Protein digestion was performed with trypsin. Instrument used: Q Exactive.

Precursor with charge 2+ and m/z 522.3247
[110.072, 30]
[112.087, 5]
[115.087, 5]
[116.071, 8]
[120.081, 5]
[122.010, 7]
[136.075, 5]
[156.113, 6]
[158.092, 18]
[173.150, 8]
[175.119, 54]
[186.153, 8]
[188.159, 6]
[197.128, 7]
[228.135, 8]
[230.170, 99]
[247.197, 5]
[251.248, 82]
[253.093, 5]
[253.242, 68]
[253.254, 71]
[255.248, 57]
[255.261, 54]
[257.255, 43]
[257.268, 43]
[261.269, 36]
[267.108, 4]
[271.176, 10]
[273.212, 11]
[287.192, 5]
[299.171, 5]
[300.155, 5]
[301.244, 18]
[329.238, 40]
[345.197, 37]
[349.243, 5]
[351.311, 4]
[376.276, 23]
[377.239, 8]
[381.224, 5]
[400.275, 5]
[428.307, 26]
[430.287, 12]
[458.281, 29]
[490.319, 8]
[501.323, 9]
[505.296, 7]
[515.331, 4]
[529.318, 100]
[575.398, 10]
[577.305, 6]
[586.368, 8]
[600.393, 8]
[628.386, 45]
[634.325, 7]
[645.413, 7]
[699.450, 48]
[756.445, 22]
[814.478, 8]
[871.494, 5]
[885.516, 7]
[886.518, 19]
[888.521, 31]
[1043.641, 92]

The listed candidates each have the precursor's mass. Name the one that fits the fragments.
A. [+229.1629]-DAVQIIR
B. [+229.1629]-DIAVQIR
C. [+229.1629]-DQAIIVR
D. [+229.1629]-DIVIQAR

B fits best. b and y ion matches: 4 for A, 9 for B, 3 for C and 5 for D.

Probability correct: 99%
Assigned peaks: 112.09 = imm. R-NH3, 158.09 = y1-NH3, 175.12 = y1, 230.17 = whole tag, 271.18 = y2-NH3, 299.17 = AVQ internal, 345.20 = b1, 430.29 = a2, 458.28 = b2, 501.32 = a3, 515.33 = y4, 529.32 = b3, 586.37 = y5, 600.39 = a4, 628.39 = b4, 699.45 = y6, 756.45 = b5, 1043.64 = precursor